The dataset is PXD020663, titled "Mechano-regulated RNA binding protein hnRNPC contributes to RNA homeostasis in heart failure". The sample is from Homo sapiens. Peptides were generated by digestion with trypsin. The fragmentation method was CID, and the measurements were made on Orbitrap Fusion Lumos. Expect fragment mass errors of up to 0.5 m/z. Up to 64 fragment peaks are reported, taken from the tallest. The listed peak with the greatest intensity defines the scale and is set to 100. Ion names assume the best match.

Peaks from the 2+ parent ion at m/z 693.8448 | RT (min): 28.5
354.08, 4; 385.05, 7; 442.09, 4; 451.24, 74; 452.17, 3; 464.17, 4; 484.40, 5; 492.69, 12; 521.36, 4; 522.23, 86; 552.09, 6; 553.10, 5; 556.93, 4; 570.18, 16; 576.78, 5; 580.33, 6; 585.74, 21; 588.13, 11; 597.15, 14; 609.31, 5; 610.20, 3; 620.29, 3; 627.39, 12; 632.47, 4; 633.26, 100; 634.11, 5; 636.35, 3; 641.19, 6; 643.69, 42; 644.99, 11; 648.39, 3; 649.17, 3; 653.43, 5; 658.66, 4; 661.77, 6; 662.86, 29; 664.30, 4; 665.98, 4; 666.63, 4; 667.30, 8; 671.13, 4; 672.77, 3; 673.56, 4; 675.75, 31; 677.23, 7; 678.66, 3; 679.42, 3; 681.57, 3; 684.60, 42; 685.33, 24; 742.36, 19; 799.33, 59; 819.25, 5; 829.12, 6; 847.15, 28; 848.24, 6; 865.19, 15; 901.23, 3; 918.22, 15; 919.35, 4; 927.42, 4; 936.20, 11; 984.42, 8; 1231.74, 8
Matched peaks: 451.24 (y1) | 522.23 (y2) | 685.33 (y3) | 742.36 (y4) | 799.33 (y5) | 927.42 (y6) | 464.17 (y6^2+) | 984.42 (y7) | 492.69 (y7^2+) | 585.74 (y9^2+) | 588.13 (b6) | 644.99 (b7) | 865.19 (b9) | 936.20 (b10) | 667.30 (y3-H2O) | 385.05 (b4-H2O) | 442.09 (b5-H2O) | 570.18 (b6-H2O) | 847.15 (b9-H2O) | 918.22 (b10-H2O) | 684.60 (precursor-H2O^2+) | 452.17 (y1 M+1)
Proposed peptides:
  ESGEGQGGYAK(tmtpro): secure
Modified residues: a TMTpro tag on K11
Precursor mass error: +0.2 ppm
Backbone bonds with an ion: 8 of 10
Protein match: NAD(P) transhydrogenase, mitochondrial (NNT, Q13423)
Residues whose order the peaks leave open: E1-S2, G3-E4